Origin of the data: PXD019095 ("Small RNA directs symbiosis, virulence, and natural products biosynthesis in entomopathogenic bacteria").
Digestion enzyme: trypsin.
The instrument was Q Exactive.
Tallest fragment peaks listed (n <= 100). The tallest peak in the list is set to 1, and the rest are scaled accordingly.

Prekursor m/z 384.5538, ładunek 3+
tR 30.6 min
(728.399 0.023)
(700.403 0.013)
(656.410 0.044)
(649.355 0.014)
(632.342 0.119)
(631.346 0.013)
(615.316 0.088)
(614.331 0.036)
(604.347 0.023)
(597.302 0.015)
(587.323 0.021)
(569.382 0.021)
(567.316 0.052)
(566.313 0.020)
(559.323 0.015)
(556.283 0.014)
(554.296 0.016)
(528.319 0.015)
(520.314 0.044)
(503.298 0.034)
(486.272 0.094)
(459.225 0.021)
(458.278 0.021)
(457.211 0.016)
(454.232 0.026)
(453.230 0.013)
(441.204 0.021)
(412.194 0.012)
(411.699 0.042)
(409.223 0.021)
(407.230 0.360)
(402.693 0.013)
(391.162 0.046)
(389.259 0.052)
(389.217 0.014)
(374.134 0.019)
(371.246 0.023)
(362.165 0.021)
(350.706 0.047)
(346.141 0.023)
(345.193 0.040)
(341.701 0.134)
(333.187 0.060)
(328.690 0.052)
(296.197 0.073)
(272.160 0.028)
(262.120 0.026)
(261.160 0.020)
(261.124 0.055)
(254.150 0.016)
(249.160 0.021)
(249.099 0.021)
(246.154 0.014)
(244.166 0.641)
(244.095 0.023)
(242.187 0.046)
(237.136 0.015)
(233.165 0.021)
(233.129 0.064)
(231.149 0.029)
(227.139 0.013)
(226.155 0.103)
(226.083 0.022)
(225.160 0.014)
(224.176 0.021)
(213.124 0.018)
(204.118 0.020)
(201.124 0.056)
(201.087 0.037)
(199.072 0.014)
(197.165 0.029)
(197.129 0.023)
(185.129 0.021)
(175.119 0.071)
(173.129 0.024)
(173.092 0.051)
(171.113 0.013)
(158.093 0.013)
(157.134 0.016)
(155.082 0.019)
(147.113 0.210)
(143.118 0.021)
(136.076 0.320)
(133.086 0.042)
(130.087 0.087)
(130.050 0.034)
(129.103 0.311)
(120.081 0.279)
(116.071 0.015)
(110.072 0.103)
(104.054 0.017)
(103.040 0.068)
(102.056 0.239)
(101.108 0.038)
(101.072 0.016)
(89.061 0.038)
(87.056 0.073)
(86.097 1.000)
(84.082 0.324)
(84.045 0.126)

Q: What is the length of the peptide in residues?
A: The peptide has 9 residues.

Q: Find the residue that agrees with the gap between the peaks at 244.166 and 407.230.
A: gap=163.064; residue=tyrosine (Y); residue mass=163.063

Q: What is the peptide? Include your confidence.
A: KLFNEIYPK (99%)

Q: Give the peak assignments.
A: 86.10: Imm-L/I, 244.17: y2, 407.23: y3, 84.08: Imm-K-NH3, 136.08: Imm-Y, 129.10: y1-H2O, 120.08: Imm-F, 102.06: Imm-E, 147.11: y1, 84.05: Imm-E-H2O, 632.34: b5, 226.16: y2-H2O, 486.27: b4-NH3, 615.32: b5-NH3, 130.09: y1-NH3, 87.06: Imm-N, 233.13: internal-YP-CO, 261.12: internal-YP, 389.26: b3, 391.16: internal-FNE, 242.19: b2, 520.31: y4, 101.11: a1, 614.33: b5-H2O, 503.30: b4, 262.12: internal-FN, 244.10: internal-NE, 371.25: b3-H2O, 604.35: a5, 728.40: b6-NH3, 226.08: internal-NE-H2O, 233.17: internal-LF-CO, 224.18: b2-H2O, 204.12: y3(2+), 261.16: internal-LF, 389.22: y3-H2O, 649.36: y5, 225.16: b2-NH3, 631.35: y5-H2O, 227.14: y2-NH3

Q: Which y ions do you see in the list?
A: y1, y2, y3, y4 and y5.